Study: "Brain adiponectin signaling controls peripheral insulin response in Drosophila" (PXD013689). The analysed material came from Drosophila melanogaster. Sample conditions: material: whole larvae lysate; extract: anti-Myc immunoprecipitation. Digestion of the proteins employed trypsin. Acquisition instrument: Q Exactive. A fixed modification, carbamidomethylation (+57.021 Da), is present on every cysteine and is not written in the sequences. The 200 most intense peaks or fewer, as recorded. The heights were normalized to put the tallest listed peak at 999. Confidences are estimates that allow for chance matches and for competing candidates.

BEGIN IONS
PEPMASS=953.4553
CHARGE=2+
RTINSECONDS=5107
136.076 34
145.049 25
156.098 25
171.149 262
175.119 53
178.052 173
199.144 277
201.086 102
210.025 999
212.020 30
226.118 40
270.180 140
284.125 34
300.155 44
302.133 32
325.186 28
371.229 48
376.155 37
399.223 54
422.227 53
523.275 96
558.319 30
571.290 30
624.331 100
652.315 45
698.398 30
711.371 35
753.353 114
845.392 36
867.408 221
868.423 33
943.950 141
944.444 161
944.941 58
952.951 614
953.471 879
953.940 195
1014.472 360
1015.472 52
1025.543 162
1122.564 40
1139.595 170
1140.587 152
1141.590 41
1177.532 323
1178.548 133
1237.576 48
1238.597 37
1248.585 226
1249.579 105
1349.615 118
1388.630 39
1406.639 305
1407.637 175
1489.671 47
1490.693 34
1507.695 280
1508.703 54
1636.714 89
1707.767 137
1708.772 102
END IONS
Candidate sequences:
- VVAETGTAYFNTETTSSK | firm
Modifications: none
Calculated mass: 1904.9004 Da
Organism: Drosophila melanogaster
Neutral mass: 1904.896 Da
Annotation:
immonium Y: 136.076
a2: 171.149
b2: 199.144
int(AE): 201.086
b3: 270.180
int(AET-H2O): 284.125
int(VAE): 300.155
int(AET): 302.133
a4: 371.229
b4: 399.223
y4: 422.227
y5: 523.275
y6: 652.315
b8-H2O: 711.371
y7: 753.353
y16-H2O²⁺: 845.392
y8: 867.408
y9: 1014.472
y9 M+1: 1015.472
y10: 1177.532
b12-NH3: 1237.576
y11: 1248.585
y11 M+1: 1249.579
y12: 1349.615
y13-H2O: 1388.630
y13: 1406.639
y13 M+1: 1407.637
y14-H2O: 1489.671
y14-NH3: 1490.693
y14: 1507.695
y14 M+1: 1508.703
y15: 1636.714
y16: 1707.767
y16 M+1: 1708.772